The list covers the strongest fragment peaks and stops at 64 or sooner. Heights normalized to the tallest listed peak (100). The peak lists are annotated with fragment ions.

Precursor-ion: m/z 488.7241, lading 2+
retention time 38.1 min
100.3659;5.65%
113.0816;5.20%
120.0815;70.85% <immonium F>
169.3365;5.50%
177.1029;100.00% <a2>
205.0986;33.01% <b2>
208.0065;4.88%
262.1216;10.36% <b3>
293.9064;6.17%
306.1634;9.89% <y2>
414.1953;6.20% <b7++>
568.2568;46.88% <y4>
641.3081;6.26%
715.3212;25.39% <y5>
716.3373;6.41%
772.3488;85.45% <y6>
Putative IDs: {"GFGFFDRM": 0.99}
Mods: none | Elemental formula: C46H61N11O11S | Precursor mass error: +6.5 ppm | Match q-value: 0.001 | Measured neutral mass: 975.434 Da | Residues the ladder does not order: G1-F2, F5-D6

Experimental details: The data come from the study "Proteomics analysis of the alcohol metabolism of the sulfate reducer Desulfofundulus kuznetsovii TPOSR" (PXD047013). Sample from Desulfofundulus sp. TPOSR. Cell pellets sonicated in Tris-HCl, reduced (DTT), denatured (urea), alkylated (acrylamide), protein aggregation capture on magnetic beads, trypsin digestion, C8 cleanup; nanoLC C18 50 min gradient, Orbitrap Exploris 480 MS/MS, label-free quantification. Proteolytic enzyme: trypsin. Spectra were acquired by HCD fragmentation; the instrument was Orbitrap Exploris 480.